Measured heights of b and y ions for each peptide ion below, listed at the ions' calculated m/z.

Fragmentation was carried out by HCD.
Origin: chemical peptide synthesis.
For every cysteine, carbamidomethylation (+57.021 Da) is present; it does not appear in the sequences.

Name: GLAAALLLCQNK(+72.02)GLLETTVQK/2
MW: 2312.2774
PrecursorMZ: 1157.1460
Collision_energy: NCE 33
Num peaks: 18
147.113 19 y1+
171.113 26 b2+
242.150 59 b3+
275.171 36 y2+
313.187 64 b4+
374.240 25 y3+
384.224 78 b5+
475.287 34 y4+
497.308 100 b6+
576.335 60 y5+
610.392 49 b7+
705.378 41 y6+
818.462 35 y7+
931.546 18 y8+
988.567 61 y9+
1125.609 32 b11+
1188.683 25 y10+
1302.726 24 y11+

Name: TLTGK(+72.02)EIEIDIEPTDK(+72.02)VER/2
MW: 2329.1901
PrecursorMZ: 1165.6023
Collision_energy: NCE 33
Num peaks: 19
175.119 65 y1+
215.139 36 b2+
304.162 5 y2+
316.187 8 b3+
403.230 7 y3+
529.292 9 b9++
573.324 8 b5+
603.346 69 y4+
702.367 9 b6+
718.373 8 y5+
916.473 100 y7+
944.494 7 b8+
1045.516 29 y8+
1158.600 44 y9+
1273.627 46 y10+
1386.711 25 y11+
1515.754 28 y12+
1628.838 15 y13+
1757.880 8 y14+

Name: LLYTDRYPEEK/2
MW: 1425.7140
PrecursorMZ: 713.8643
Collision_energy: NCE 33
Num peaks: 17
147.113 29 y1+
227.175 30 b2+
276.155 23 y2+
405.198 3 y3+
502.251 21 y4+
600.780 29 y9++
657.322 30 y10++
665.314 4 y5+
762.414 9 b6+
821.415 17 y6+
925.478 6 b7+
936.442 14 y7+
1037.490 49 y8+
1151.573 31 b9+
1200.553 100 y9+
1280.616 18 b10+
1313.637 12 y10+

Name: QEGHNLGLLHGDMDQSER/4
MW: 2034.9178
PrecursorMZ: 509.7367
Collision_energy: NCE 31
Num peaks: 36
152.584 1 y2++
175.119 59 y1+
226.598 1 b4++
258.108 5 b2+
260.130 4 y4++
283.620 1 b5++
304.162 27 y2+
367.193 2 b10+++
383.163 3 y6++
391.194 100 y3+
452.189 3 b4+
453.210 8 y12+++
506.565 1 b14+++
519.252 49 y4+
537.717 43 y9++
566.232 2 b5+
574.606 8 y15+++
578.262 4 b16+++
593.613 4 y16+++
594.259 6 y10++
634.279 34 y5+
636.627 4 y17+++
650.801 3 y11++
679.312 48 y12++
679.316 48 b6+
701.830 3 b13++
735.854 12 y13++
759.344 9 b14++
765.320 16 y6+
792.875 14 y14++
849.421 2 b8+
880.346 18 y7+
937.368 59 y8+
962.505 1 b9+
1074.427 14 y9+
1187.511 1 y10+

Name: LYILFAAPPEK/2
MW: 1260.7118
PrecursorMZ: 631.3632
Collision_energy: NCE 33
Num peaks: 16
147.113 4 y1+
276.155 1 y2+
277.155 53 b2+
373.208 11 y3+
380.205 1 y7++
390.239 13 b3+
470.261 100 y4+
493.289 3 y9++
503.323 1 b4+
541.298 14 y5+
612.335 16 y6+
759.404 29 y7+
872.488 22 y8+
985.572 15 y9+
986.571 7 b9+
1148.635 2 y10+

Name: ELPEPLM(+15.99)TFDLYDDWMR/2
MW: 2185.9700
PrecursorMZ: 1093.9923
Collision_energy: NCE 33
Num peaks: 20
175.119 37 y1+
243.134 17 b2+
306.159 7 y2+
340.187 14 b3+
492.239 65 y3+
607.266 48 y4+
722.293 30 y5+
754.813 5 y11++
811.355 5 y12++
859.881 72 y13++
885.356 57 y6+
972.929 18 y15++
998.440 72 y7+
1113.467 71 y8+
1260.535 66 y9+
1361.583 100 y10+
1508.618 38 y11+
1621.703 9 y12+
1718.755 38 y13+
1881.825 5 b15+

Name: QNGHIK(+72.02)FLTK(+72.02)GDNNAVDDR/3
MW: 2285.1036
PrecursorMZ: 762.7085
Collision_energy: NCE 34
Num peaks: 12
175.119 100 y1+
290.146 17 y2+
405.173 6 y3+
504.241 5 y4+
550.273 4 b5+
575.278 5 y5+
689.321 5 y6+
750.389 5 b6+
803.364 10 y7+
897.458 5 b7+
918.391 4 y8+
975.413 17 y9+

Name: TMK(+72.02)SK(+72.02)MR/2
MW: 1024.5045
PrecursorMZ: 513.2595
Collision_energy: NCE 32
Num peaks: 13
175.119 12 y1+
233.095 11 b2+
297.157 1 y4++
306.159 6 y2+
397.215 20 y5++
433.212 9 b3+
462.736 16 y6++
506.276 11 y3+
520.244 2 b4+
593.308 75 y4+
793.424 100 y5+
851.400 1 b6+
924.464 8 y6+

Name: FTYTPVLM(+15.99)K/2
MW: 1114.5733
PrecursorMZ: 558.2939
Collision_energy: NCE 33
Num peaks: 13
147.113 16 y1+
249.123 31 b2+
294.148 30 y2+
302.180 13 y5++
352.704 2 y6++
407.232 29 y3+
506.301 6 y4+
513.234 2 b4+
603.353 100 y5+
704.401 30 y6+
709.356 2 b6+
867.464 32 y7+
968.512 11 y8+